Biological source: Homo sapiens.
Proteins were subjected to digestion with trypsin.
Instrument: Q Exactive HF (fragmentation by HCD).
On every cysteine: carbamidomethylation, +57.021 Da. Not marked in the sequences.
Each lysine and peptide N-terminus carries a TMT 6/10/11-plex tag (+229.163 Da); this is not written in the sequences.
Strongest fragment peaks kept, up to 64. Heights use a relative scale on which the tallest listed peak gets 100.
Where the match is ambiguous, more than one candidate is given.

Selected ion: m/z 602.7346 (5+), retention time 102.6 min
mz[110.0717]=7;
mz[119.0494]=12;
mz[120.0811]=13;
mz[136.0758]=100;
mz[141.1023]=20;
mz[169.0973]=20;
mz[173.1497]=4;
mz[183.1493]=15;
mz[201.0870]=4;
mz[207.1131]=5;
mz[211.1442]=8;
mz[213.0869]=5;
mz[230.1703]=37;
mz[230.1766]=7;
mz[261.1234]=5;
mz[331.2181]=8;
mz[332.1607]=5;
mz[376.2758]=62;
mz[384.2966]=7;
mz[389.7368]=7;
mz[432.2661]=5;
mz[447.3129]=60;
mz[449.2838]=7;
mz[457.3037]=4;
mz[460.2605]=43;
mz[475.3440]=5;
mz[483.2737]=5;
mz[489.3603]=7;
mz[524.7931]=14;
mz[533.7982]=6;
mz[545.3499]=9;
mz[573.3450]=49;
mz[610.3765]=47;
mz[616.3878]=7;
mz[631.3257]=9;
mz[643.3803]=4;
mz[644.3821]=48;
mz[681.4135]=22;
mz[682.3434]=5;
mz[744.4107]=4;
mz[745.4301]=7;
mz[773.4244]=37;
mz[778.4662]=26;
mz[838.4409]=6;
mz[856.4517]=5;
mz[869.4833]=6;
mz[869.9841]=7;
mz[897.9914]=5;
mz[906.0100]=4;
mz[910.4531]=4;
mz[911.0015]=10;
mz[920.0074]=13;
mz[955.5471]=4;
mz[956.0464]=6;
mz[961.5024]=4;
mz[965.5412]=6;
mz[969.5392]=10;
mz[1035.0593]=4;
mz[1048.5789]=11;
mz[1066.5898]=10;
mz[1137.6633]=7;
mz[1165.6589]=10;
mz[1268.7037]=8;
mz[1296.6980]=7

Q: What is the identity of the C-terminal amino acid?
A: Lysine (K).

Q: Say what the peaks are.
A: y1+ +K 376.2758, y2+ +A 447.3129, y3+ +Y 610.3765, y4+ +A 681.4135, y5+ +P 778.4662, y5++ 389.7368, b1+ +T 331.2181, b2+ +E 460.2605, b3+ +L 573.3450, b4+ +A 644.3821, b5+ +E 773.4244, b14++ 869.4833, b15++ +T 920.0074, b16++ +V 969.5392, b17++ +M 1035.0593, b15-H2O++ 911.0015, a2+ 432.2661, a3+ 545.3499, a4+ 616.3878, a5+ 745.4301, int(PA-CO) 141.1023, int(PA) 169.0973, int(PI-CO) 183.1493, int(AE) 201.0870, int(PI) 211.1442, int(YP) 261.1234, int(YPA) 332.1607, Y immonium 136.0758, whole tag 230.1703, b14++ isotope 869.9841

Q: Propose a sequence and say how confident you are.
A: TELAEPIAIRPTSETVMYPAYAK
Confidence: very high, 99%

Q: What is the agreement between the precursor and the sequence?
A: Against the calculated m/z of 602.7332, the error is +2.2 ppm.

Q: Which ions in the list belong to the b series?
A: b1, b2, b3, b4, b5, b14, b15, b16 and b17.

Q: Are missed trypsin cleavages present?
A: No.

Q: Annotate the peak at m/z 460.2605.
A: m/z 460.2605 is labelled b2+, which refers to the first 2 residues (TE), charge 1+.